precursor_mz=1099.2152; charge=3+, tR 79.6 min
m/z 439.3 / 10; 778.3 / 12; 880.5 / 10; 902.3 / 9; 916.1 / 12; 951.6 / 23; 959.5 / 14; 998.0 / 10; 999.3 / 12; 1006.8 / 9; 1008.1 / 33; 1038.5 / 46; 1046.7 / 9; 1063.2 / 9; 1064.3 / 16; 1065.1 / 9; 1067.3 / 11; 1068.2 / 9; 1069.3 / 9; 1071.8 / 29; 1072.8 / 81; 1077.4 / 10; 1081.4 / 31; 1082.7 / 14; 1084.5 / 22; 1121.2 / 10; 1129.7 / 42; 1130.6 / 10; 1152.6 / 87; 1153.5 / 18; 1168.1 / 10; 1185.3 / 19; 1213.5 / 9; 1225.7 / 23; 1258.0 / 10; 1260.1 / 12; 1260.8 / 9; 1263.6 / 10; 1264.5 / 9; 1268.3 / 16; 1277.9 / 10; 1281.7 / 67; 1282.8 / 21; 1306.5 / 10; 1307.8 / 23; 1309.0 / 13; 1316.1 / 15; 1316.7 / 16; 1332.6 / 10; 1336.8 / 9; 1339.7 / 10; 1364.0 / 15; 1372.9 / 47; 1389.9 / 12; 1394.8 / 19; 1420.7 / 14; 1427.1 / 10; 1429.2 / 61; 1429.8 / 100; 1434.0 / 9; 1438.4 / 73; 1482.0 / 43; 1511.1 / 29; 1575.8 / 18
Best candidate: GYLSPYFVTDAERMEAALENPYILIYEK [secure]
PTMs: none; Molecular formula: C153H227N33O46S; Calculated monoisotopic mass: 3294.6159 Da; Mass error: +2.4 ppm; Intensity explained: 58%; Cleavages seen: 16 of 27; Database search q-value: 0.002; Neutral mass: 3294.624 Da; Residues the ladder does not order: G1-L3, Y6-V8, T9-D10, A11-E15, P21-Y22, E27-K28
Annotated peaks: y3 at 439.3, y6 at 778.3, b15²⁺ at 880.5, b16²⁺ at 916.1, b17²⁺ at 951.6, y24³⁺ at 959.5, b18²⁺ at 1008.1, y8 at 1038.5, b19²⁺ at 1072.8, y18²⁺ at 1077.4, b20²⁺ at 1129.7, y9 at 1152.6, y9 iso1 at 1153.5, y20²⁺ at 1185.3, b22²⁺ at 1260.1, y10 at 1281.7, y10 iso1 at 1282.8, b23²⁺ at 1316.1, b24²⁺ at 1372.9, y23²⁺ at 1389.9, y11 at 1394.8, b25²⁺ at 1429.2, y24²⁺ at 1438.4, y25²⁺ at 1482.0, b26²⁺ at 1511.1

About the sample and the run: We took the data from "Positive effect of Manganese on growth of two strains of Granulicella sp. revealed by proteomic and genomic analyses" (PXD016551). Sample organism: Granulicella sp. Experimental condition: strain: 5B5; genome: CP046444; material: cells (cytosolic protein extract); time: day 4 of growth; medium: PSYL5 medium. Proteins were subjected to digestion with trypsin. The fragmentation method was CID, and the measurements were made on LTQ Orbitrap Velos. Fragment m/z values are accurate only to about 0.5.